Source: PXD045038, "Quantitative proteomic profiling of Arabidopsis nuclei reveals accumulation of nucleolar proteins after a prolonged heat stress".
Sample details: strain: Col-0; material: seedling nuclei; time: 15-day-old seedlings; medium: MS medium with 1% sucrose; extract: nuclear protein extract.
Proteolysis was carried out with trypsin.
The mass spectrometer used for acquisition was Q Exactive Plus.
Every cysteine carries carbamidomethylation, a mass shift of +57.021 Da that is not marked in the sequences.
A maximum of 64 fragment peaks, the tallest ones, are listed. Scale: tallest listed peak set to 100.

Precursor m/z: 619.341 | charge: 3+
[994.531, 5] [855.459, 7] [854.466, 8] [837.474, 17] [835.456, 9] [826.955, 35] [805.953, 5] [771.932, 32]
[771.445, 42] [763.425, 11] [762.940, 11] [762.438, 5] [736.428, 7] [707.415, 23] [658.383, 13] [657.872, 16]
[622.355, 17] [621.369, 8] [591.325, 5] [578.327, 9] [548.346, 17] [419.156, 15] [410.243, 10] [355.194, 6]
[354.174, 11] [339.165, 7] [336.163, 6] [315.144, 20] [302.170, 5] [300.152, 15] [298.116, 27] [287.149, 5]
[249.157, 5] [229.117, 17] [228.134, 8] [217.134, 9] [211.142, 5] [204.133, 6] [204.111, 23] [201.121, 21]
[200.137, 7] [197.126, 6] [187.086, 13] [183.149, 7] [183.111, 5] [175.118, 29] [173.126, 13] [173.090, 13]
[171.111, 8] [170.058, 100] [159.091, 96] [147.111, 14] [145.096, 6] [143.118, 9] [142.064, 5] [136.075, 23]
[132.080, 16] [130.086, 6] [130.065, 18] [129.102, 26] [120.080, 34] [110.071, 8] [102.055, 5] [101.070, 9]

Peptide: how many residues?
Residues: 15.

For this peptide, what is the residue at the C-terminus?
R (arginine).

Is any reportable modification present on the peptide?
Negative.

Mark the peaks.
y1 +R at 175.118, y4 +LFI at 548.346, y6(2+) +RD at 410.243, y10(2+) at 622.355, y11(2+) +A at 657.872, y12(2+) +V at 707.415, y13(2+) +Q at 771.445, b2 +WQ at 315.144, y13-18(2+) at 762.438, y13-17(2+) at 762.940, y14-17(2+) at 826.955, b2-17 at 298.116, a2 at 287.149, Q immonium at 101.070, F immonium at 120.080, W immonium at 159.091

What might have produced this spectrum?
WQQVAPVIDRDLFIR, 99%

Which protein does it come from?
Berberine bridge enzyme-like 16 (At2g34810, O64745), residues 278 to 292 (other genes whose proteins hold it: 2).